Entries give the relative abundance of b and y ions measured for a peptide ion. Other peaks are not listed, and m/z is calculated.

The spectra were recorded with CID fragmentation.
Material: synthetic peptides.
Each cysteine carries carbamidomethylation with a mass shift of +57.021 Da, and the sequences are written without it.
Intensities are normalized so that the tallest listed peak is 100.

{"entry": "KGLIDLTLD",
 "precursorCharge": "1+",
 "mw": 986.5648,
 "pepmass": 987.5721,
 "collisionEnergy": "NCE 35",
 "peaks": [[299.208, 3, "b3"], [412.292, 17, "b4"], [527.319, 30, "b5"], [640.403, 37, "b6"], [689.372, 1, "y6"], [741.451, 49, "b7"], [854.535, 100, "b8"], [859.477, 3, "y8"]]}

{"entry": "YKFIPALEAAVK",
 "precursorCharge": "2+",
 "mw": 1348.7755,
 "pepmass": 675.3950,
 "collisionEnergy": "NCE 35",
 "peaks": [[292.166, 18, "b2"], [388.255, 4, "y4"], [417.250, 18, "b7 2+"], [439.234, 14, "b3"], [517.298, 2, "y5"], [552.318, 41, "b4"], [552.808, 8, "b10 2+"], [593.863, 6, "y11 2+"], [701.419, 2, "y7"], [798.472, 100, "y8"], [833.492, 1, "b7"], [911.556, 22, "y9"], [962.535, 1, "b8"], [1058.625, 64, "y10"], [1104.609, 1, "b10"], [1203.677, 3, "b11"]]}

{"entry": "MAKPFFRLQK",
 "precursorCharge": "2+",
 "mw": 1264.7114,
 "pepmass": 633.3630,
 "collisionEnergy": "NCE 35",
 "peaks": [[331.180, 3, "b3"], [346.216, 2, "y5 2+"], [361.688, 2, "b6 2+"], [388.255, 2, "y3"], [468.277, 8, "y7 2+"], [496.281, 1, "b8 2+"], [532.324, 26, "y8 2+"], [544.357, 5, "y4"], [560.310, 10, "b9 2+"], [567.843, 5, "y9 2+"], [575.301, 7, "b5"], [691.425, 5, "y5"], [722.369, 2, "b6"], [838.493, 4, "y6"], [878.471, 2, "b7"], [935.546, 100, "y7"], [991.555, 2, "b8"], [1063.641, 2, "y8"], [1119.613, 5, "b9"]]}

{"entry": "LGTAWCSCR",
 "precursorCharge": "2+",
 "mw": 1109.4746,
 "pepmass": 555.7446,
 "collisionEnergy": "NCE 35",
 "peaks": [[175.119, 7, "y1"], [272.160, 10, "b3"], [335.150, 7, "y2"], [343.198, 7, "b4"], [384.649, 24, "y5 2+"], [420.168, 2, "y6 2+"], [422.182, 29, "y3"], [470.692, 24, "y7 2+"], [499.203, 17, "y8 2+"], [529.277, 21, "b5"], [582.212, 69, "y4"], [689.308, 7, "b6"], [768.292, 100, "y5"], [839.329, 26, "y6"], [936.370, 2, "b8"], [940.376, 7, "y7"], [997.398, 7, "y8"]]}

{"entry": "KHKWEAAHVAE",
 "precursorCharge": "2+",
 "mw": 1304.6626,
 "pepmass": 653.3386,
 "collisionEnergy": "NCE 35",
 "peaks": [[219.098, 1, "y2"], [266.161, 8, "b2"], [318.166, 2, "y3"], [394.256, 2, "b3"], [455.225, 7, "y4"], [456.714, 1, "y8 2+"], [494.759, 7, "b8 2+"], [520.762, 4, "y9 2+"], [526.262, 6, "y5"], [544.293, 79, "b9 2+"], [579.812, 62, "b10 2+"], [580.335, 34, "b4"], [589.291, 100, "y10 2+"], [597.299, 7, "y6"], [709.378, 5, "b5"], [726.342, 4, "y7"], [780.415, 4, "b6"], [851.452, 11, "b7"], [912.421, 18, "y8"], [988.511, 8, "b8"], [1040.516, 18, "y9"], [1087.580, 1, "b9"], [1177.575, 8, "y10"]]}

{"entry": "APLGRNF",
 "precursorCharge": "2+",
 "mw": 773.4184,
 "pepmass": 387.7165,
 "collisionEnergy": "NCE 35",
 "peaks": [[166.086, 4, "y1"], [169.097, 11, "b2"], [282.181, 6, "b3"], [303.672, 15, "y5 2+"], [305.177, 3, "b6 2+"], [352.198, 100, "y6 2+"], [436.230, 1, "y3"], [493.252, 25, "y4"], [495.304, 2, "b5"], [606.336, 36, "y5"], [609.347, 2, "b6"], [703.389, 2, "y6"]]}

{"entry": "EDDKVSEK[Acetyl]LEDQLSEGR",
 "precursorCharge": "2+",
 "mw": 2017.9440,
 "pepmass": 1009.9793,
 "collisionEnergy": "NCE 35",
 "peaks": [[360.104, 2, "b3"], [361.183, 2, "y3"], [448.215, 17, "y4"], [487.227, 2, "b8 2+"], [488.199, 5, "b4"], [523.759, 2, "y9 2+"], [561.299, 11, "y5"], [587.267, 15, "b5"], [673.333, 4, "y11 2+"], [674.299, 5, "b6"], [689.358, 68, "y6"], [729.833, 3, "b12 2+"], [766.384, 2, "y13 2+"], [786.375, 2, "b13 2+"], [803.342, 10, "b7"], [804.385, 42, "y7"], [830.431, 32, "y14 2+"], [887.945, 97, "y15 2+"], [894.413, 2, "b15 2+"], [922.923, 2, "b16 2+"], [933.427, 43, "y8"], [945.458, 21, "y16 2+"], [973.447, 16, "b8"], [1046.511, 38, "y9"], [1086.531, 8, "b9"], [1215.574, 12, "b10"], [1216.617, 61, "y10"], [1330.601, 37, "b11"], [1345.659, 31, "y11"], [1432.691, 100, "y12"], [1458.659, 5, "b12"], [1531.760, 27, "y13"], [1571.744, 9, "b13"], [1658.776, 4, "b14"], [1659.855, 1, "y14"], [1787.818, 6, "b15"], [1844.840, 4, "b16"]]}

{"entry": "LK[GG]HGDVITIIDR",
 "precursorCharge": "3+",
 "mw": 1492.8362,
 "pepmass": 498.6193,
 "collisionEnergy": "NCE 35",
 "peaks": [[175.119, 5, "y1"], [258.661, 3, "y4 2+"], [290.146, 6, "y2"], [309.184, 11, "y5 2+"], [333.172, 5, "b5 2+"], [356.229, 7, "b2"], [365.727, 10, "y6 2+"], [382.706, 28, "b6 2+"], [403.230, 54, "y3"], [415.261, 2, "y7 2+"], [439.248, 91, "b7 2+"], [472.774, 12, "y8 2+"], [489.772, 43, "b8 2+"], [516.314, 35, "y4"], [546.314, 40, "b9 2+"], [550.310, 1, "b4"], [569.814, 2, "y10 2+"], [602.856, 5, "b10 2+"], [617.362, 100, "y5"], [660.370, 7, "b11 2+"], [665.337, 8, "b5"], [690.883, 8, "y11 2+"], [730.446, 9, "y6"], [764.405, 17, "b6"], [829.514, 1, "y7"], [877.489, 12, "b7"], [978.537, 2, "b8"]]}

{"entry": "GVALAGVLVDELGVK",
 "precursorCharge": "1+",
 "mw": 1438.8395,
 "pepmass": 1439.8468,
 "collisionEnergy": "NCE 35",
 "peaks": [[412.255, 3, "b5"], [416.287, 6, "y4"], [469.277, 28, "b6"], [545.329, 100, "y5"], [568.345, 52, "b7"], [660.356, 69, "y6"], [681.429, 75, "b8"], [759.425, 58, "y7"], [780.498, 75, "b9"], [872.509, 82, "y8"], [895.525, 32, "b10"], [971.577, 23, "y9"], [1024.567, 42, "b11"], [1028.599, 72, "y10"], [1099.636, 49, "y11"], [1137.651, 28, "b12"], [1194.673, 32, "b13"], [1212.720, 15, "y12"], [1283.757, 23, "y13"], [1293.741, 17, "b14"]]}

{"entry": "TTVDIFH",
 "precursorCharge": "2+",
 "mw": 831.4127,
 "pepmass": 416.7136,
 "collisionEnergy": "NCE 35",
 "peaks": [[156.077, 11, "y1"], [203.103, 37, "b2"], [302.171, 2, "b3"], [303.145, 5, "y2"], [315.666, 5, "y5 2+"], [366.190, 6, "y6 2+"], [530.282, 2, "b5"], [531.256, 30, "y4"], [630.325, 100, "y5"], [677.350, 2, "b6"], [731.372, 3, "y6"]]}